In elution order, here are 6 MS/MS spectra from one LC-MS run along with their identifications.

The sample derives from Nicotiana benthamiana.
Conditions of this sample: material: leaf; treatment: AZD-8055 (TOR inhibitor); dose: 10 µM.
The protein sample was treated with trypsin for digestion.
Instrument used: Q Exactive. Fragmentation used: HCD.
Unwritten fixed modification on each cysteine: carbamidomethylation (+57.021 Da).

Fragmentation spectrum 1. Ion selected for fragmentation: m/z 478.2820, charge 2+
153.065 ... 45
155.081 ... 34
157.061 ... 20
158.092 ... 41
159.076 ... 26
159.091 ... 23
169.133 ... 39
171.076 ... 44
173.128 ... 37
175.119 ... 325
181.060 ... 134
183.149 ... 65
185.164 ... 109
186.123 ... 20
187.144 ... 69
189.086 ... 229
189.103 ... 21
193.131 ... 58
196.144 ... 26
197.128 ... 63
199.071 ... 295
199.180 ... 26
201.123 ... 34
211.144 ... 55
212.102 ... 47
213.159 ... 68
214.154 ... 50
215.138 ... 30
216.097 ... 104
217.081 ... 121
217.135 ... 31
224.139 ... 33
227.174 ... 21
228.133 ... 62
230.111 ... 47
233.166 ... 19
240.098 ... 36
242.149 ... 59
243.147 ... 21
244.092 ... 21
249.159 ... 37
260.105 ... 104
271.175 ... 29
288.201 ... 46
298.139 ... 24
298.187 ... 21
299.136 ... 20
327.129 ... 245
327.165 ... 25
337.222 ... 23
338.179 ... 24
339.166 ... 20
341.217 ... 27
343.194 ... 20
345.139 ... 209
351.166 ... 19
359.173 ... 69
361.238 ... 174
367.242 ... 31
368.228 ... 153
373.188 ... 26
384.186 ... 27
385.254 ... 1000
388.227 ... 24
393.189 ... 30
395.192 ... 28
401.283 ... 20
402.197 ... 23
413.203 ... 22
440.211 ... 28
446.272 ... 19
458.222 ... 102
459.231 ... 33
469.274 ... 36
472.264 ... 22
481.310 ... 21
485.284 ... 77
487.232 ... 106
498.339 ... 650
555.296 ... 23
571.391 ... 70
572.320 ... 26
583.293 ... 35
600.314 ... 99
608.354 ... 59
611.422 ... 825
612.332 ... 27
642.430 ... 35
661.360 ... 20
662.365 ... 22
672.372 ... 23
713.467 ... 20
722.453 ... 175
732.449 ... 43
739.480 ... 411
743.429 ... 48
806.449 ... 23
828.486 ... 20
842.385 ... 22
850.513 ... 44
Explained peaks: 175.119 = y(1) +R | 288.201 = y(2) +I | 385.254 = y(3) +P | 498.339 = y(4) +I | 611.422 = y(5) +L | 739.480 = y(6) +Q | 217.081 = b(2) +DT | 345.139 = b(3) +Q | 458.222 = b(4) +L | 158.092 = y(1)-17 | 271.175 = y(2)-17 | 367.242 = y(3)-18 | 368.228 = y(3)-17 | 481.310 = y(4)-17 | 722.453 = y(6)-17 | 199.071 = b(2)-18 | 327.129 = b(3)-18 | 440.211 = b(4)-18 | 189.086 = a(2) | 469.274 = prec-18^2 | 183.149 = internal IP-28 | 199.180 = internal LI-28 | 211.144 = internal IP | 212.102 = internal TQ-18 | 214.154 = internal QL-28 | 227.174 = internal LI | 230.111 = internal TQ | 242.149 = internal QL | 343.194 = internal TQL
Possible sequences:
  DTQLIPIR: high, 99%
Modified residues: none
Calculated monoisotopic mass: 954.5498 Da
Precursor mass error: -0.4 ppm
Bonds covered: 6 of 7
Neutral mass: 954.549 Da

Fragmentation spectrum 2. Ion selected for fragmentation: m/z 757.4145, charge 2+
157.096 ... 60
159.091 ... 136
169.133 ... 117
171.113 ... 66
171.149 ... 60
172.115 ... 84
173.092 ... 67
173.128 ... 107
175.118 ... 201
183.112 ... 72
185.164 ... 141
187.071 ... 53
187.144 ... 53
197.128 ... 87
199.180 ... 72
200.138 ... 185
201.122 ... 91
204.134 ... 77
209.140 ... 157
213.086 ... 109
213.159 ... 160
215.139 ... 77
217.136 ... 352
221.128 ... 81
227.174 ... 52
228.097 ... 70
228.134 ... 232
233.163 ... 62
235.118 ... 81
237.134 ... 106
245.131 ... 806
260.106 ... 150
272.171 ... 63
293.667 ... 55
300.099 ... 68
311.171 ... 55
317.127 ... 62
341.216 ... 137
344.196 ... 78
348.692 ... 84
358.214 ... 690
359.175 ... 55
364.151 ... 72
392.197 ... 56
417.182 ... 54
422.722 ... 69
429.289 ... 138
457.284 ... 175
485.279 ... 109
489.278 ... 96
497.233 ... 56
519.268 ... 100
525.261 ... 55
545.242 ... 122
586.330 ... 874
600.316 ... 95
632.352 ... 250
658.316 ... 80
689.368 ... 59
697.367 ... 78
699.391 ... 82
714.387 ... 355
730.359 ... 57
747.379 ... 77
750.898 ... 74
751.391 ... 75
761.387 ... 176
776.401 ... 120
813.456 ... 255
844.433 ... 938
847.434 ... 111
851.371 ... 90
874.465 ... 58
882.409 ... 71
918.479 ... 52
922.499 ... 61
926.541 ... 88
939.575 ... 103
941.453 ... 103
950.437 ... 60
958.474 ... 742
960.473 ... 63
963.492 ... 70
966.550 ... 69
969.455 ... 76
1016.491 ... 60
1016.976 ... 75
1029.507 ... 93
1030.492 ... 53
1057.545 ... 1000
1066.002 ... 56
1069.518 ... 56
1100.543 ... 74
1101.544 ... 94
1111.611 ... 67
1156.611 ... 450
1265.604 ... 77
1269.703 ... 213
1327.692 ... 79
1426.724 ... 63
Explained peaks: 175.118 = y(1) +R | 519.268 = y(4) +CLA | 632.352 = y(5) +I | 747.379 = y(6) +D | 844.433 = y(7) +P | 422.722 = y(7)^2 | 958.474 = y(8) +N | 1057.545 = y(9) +V | 1156.611 = y(10) +V | 1269.703 = y(11) +L | 245.131 = b(2) +ML | 358.214 = b(3) +L | 457.284 = b(4) +V | 730.359 = y(6)-17 | 941.453 = y(8)-17 | 217.136 = a(2) | 429.289 = a(4) | 185.164 = internal LV-28 | 199.180 = internal LL-28 | 213.086 = internal PD | 213.159 = internal LV | 227.174 = internal LL | 311.171 = internal VNP
Possible sequences:
  MLLVVNPDICLAR: high, 99%
Modified residues: only the fixed ones
Calculated monoisotopic mass: 1512.8156 Da
Precursor mass error: -0.8 ppm
Bonds covered: 9 of 12
From protein: Ankyrin repeat-containing protein At5g02620-like (LOC107762038, A0A1S3X7G1)
Neutral mass: 1512.814 Da

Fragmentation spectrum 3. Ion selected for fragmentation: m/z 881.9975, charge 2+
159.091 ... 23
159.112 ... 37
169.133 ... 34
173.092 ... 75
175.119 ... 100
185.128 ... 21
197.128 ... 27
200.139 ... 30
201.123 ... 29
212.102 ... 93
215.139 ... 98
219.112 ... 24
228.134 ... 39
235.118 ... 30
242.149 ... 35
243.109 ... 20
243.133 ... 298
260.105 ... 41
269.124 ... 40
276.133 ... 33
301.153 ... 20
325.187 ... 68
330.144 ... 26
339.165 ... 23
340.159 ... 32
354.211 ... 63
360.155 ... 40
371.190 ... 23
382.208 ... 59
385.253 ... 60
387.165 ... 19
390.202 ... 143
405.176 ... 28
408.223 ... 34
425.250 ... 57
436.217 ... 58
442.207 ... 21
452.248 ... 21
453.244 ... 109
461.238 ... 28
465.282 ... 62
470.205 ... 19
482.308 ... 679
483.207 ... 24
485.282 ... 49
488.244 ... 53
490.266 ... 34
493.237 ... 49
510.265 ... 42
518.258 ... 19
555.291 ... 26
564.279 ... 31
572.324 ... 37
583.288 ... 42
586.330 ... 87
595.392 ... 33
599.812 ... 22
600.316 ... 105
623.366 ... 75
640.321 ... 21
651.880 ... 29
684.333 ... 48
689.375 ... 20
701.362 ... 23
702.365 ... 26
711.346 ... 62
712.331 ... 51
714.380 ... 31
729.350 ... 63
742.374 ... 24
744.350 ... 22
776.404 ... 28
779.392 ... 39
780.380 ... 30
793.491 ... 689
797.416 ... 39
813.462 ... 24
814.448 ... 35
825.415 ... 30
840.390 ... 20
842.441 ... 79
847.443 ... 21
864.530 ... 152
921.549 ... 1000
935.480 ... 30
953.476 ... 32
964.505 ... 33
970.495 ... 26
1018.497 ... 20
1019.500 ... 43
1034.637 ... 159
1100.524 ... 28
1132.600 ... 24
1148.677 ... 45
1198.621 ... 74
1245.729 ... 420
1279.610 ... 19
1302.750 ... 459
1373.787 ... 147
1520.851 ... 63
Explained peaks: 175.119 = y(1) +R | 385.253 = y(3) +PL | 482.308 = y(4) +P | 595.392 = y(5) +L | 793.491 = y(7) +PT | 864.530 = y(8) +A | 921.549 = y(9) +G | 1034.637 = y(10) +I | 1148.677 = y(11) +N | 1245.729 = y(12) +P | 623.366 = y(12)^2 | 1302.750 = y(13) +G | 651.880 = y(13)^2 | 1373.787 = y(14) +A | 1520.851 = y(15) +F | 243.133 = b(2) +IE | 390.202 = b(3) +F | 461.238 = b(4) +A | 518.258 = b(5) +G | 729.350 = b(7) +PN | 842.441 = b(8) +I | 970.495 = b(10) +GA | 465.282 = y(4)-17 | 711.346 = b(7)-18 | 712.331 = b(7)-17 | 825.415 = b(8)-17 | 953.476 = b(10)-17 | 215.139 = a(2) | 490.266 = a(5) | 701.362 = a(7) | 814.448 = a(8) | 200.139 = internal NI-28 | 212.102 = internal PN | 219.112 = internal FA | 228.134 = internal NI | 242.149 = internal IGA | 269.124 = internal GPN | 276.133 = internal FAG | 325.187 = internal PNI | 340.159 = internal AGPN | 382.208 = internal GPNI | 405.176 = internal EFAG | 453.244 = internal PNIGA
Possible sequences:
  IEFAGPNIGAPTLPPLR: high, 99%
Modified residues: none
Calculated monoisotopic mass: 1761.9778 Da
Precursor mass error: +1.5 ppm
Bonds covered: 13 of 16
From protein: ALY protein (aly, Q68VB6)
Neutral mass: 1761.980 Da

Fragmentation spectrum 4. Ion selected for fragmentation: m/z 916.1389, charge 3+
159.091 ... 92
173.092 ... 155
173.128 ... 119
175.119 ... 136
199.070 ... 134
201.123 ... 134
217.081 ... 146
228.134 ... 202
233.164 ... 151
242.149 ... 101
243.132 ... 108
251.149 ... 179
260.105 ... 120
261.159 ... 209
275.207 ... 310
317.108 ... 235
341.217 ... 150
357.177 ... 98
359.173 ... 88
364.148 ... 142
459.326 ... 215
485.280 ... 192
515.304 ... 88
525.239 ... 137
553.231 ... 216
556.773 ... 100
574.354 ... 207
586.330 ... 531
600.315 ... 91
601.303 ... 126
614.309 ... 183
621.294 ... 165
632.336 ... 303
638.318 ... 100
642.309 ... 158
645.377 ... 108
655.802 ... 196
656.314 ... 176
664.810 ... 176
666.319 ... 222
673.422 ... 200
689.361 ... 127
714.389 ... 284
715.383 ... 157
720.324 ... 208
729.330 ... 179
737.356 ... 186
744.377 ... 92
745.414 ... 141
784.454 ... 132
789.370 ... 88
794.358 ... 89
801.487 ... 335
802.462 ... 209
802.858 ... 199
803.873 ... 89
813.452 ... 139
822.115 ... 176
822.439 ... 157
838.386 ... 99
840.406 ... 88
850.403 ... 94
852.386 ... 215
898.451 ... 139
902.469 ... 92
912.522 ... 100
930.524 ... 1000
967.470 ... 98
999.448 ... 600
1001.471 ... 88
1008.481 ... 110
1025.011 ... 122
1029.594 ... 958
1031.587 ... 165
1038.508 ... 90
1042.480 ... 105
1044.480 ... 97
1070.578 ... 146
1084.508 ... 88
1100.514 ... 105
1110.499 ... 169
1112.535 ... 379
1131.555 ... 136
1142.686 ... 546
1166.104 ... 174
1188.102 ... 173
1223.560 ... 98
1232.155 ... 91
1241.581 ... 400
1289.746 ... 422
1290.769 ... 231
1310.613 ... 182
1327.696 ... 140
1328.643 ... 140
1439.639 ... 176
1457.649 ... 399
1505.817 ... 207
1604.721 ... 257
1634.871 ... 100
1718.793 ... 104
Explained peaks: 275.207 = y(2) +KK | 459.326 = y(4) +AI | 574.354 = y(5) +D | 673.422 = y(6) +V | 801.487 = y(7) +Q | 930.524 = y(8) +E | 1029.594 = y(9) +V | 515.304 = y(9)^2 | 1142.686 = y(10) +L | 1289.746 = y(11) +F | 645.377 = y(11)^2 | 1505.817 = y(13) +SE | 1634.871 = y(14) +E | 1166.104 = y(20)^2 | 317.108 = b(3) +SND | 553.231 = b(5) +VH | 666.319 = b(6) +L | 737.356 = b(7) +A | 852.386 = b(8) +D | 999.448 = b(9) +F | 1112.535 = b(10) +L | 556.773 = b(10)^2 | 1241.581 = b(11) +E | 621.294 = b(11)^2 | 664.810 = b(12)^2 +S | 1457.649 = b(13) +E | 729.330 = b(13)^2 | 1604.721 = b(14) +F | 802.858 = b(14)^2 | 784.454 = y(7)-17 | 912.522 = y(8)-18 | 720.324 = b(7)-17 | 1223.560 = b(11)-18 | 1310.613 = b(12)-18 | 655.802 = b(12)-18^2 | 1439.639 = b(13)-18 | 794.358 = b(14)-17^2 | 850.403 = b(15)-18^2 | 525.239 = a(5) | 199.070 = internal ES-18 | 217.081 = internal ES | 228.134 = internal QV | 233.164 = internal FL-28 | 243.132 = internal LE | 251.149 = internal HL | 261.159 = internal FL | 357.177 = internal VEQ | 364.148 = internal SEF
Possible sequences:
  SNDVHLADFLESEFLVEQVDAIKK: high, 99%
Modified residues: none
Calculated monoisotopic mass: 2745.3861 Da
Precursor mass error: +3.2 ppm
Bonds covered: 19 of 23
Neutral mass: 2745.395 Da

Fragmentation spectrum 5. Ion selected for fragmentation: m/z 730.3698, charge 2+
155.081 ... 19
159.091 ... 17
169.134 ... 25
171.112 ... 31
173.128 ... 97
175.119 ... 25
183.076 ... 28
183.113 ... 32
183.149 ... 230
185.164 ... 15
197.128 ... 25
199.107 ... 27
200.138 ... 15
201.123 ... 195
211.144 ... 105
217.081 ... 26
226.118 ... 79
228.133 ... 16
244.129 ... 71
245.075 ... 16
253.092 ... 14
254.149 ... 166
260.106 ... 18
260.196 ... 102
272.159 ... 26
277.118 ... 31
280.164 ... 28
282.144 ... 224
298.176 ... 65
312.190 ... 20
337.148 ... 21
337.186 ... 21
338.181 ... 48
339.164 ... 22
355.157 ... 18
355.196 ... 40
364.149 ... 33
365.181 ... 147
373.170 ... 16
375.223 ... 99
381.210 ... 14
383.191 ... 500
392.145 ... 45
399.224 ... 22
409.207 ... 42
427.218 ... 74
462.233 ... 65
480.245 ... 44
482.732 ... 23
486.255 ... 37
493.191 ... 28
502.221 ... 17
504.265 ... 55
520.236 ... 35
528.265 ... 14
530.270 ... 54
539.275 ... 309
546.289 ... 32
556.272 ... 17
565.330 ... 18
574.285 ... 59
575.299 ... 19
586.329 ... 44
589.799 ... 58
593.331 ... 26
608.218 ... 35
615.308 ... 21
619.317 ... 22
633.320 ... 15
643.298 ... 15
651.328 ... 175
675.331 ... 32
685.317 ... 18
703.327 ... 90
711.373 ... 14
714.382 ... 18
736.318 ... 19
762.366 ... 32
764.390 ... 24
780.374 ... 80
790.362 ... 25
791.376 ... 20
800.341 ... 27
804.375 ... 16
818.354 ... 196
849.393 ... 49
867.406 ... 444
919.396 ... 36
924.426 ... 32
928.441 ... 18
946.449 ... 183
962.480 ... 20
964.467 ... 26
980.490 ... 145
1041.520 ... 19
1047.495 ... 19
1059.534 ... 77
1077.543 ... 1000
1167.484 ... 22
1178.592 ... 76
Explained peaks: 260.196 = y(2) +KL | 375.223 = y(3) +D | 504.265 = y(4) +E | 651.328 = y(5) +F | 780.374 = y(6) +E | 867.406 = y(7) +S | 980.490 = y(8) +L | 1077.543 = y(9) +P | 539.275 = y(9)^2 | 1178.592 = y(10) +T | 589.799 = y(10)^2 | 183.076 = b(2) +(-17.03)-QA | 282.144 = b(3) +V | 383.191 = b(4) +T | 480.245 = b(5) +P | 593.331 = b(6) +L | 486.255 = y(4)-18 | 633.320 = y(5)-18 | 762.366 = y(6)-18 | 849.393 = y(7)-18 | 962.480 = y(8)-18 | 1059.534 = y(9)-18 | 530.270 = y(9)-18^2 | 365.181 = b(4)-18 | 462.233 = b(5)-18 | 155.081 = a(2) | 254.149 = a(3) | 355.196 = a(4) | 565.330 = a(6) | 171.112 = internal AV | 173.128 = internal VT-28 | 183.113 = internal VT-18 | 183.149 = internal PL-28 | 199.107 = internal TP | 201.123 = internal VT | 211.144 = internal PL | 217.081 = internal SE | 244.129 = internal DK | 245.075 = internal ED | 272.159 = internal AVT | 277.118 = internal EF | 280.164 = internal VTP-18 | 298.176 = internal VTP | 312.190 = internal TPL | 355.157 = internal EDK-18 | 364.149 = internal SEF | 373.170 = internal EDK | 392.145 = internal FED | 399.224 = internal TPLS | 427.218 = internal PLSE | 493.191 = internal SEFE | 520.236 = internal FEDK | 574.285 = internal PLSEF | 703.327 = internal PLSEFE
Possible sequences:
  (-17.03)-QAVTPLSEFEDKL: high, 99%
Modified residues: cyclisation to pyroglutamate on the N-terminus
Calculated monoisotopic mass: 1458.7242 Da
Precursor mass error: +0.6 ppm
Bonds covered: 10 of 12
Neutral mass: 1458.725 Da

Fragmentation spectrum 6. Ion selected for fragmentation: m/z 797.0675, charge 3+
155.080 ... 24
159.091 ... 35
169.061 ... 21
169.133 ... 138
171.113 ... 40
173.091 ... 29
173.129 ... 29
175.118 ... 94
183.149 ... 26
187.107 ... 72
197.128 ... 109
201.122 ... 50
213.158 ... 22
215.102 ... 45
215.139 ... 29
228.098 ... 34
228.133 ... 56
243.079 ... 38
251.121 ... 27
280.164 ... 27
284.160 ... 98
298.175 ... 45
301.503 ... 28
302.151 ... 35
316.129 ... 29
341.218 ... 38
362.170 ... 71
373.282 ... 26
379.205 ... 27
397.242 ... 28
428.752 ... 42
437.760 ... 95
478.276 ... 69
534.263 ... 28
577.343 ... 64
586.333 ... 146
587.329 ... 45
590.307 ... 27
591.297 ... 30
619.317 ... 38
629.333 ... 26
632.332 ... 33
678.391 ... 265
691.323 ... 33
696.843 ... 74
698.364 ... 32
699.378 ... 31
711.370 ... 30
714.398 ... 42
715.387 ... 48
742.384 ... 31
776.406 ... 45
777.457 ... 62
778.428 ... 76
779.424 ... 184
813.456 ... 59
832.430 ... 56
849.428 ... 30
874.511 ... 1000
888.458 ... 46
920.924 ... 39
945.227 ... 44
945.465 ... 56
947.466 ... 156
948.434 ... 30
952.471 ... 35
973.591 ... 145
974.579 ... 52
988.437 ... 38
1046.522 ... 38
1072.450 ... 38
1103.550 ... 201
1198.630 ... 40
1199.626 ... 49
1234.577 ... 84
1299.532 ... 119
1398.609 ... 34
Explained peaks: 175.118 = y(1) +R | 379.205 = y(3) +GF | 478.276 = y(4) +V | 577.343 = y(5) +V | 678.391 = y(6) +T | 777.457 = y(7) +V | 874.511 = y(8) +P | 437.760 = y(8)^2 | 973.591 = y(9) +V | 171.113 = b(2) +LG | 302.151 = b(3) +M | 1072.450 = b(9) | 428.752 = y(8)-18^2 | 715.387 = y(14)-17^2 | 779.424 = y(15)-18^2 | 1299.532 = b(12)-18 | 1398.609 = b(13)-18 | 169.133 = internal VP-28 | 173.129 = internal TV-28 | 197.128 = internal VP | 201.122 = internal TV | 280.164 = internal PVT-18 | 298.175 = internal PVT | 397.242 = internal TVVP
Possible sequences:
  LGMMSFFEESGTVVPVTVVGFR: high, 99%
Modified residues: none
Calculated monoisotopic mass: 2388.1858 Da
Precursor mass error: -2.1 ppm
Bonds covered: 11 of 21
Neutral mass: 2388.181 Da